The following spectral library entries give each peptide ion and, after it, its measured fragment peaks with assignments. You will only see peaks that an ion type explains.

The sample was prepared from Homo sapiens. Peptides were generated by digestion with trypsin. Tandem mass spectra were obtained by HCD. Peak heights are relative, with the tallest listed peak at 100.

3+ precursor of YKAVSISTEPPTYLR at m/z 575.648
102.056 ... 32.6 <imm E>
136.077 ... 100.0 <imm Y>
175.120 ... 31.1 <y(1)>
299.210 ... 5.7 <internal-KAV>
325.190 ... 21.3 <y(5)^2+>
373.716 ... 52.2 <y(6)^2+>
451.269 ... 6.5 <y(3)>
462.273 ... 7.7 <b(4)>
549.310 ... 8.1 <b(5)>
552.318 ... 5.6 <y(4)>
572.309 ... 5.7 <internal-PPTYL>
649.371 ... 56.9 <y(5)>
746.423 ... 96.6 <y(6)>
775.910 ... 5.9 <b(14)^2+>
Match confidence: confident, 99%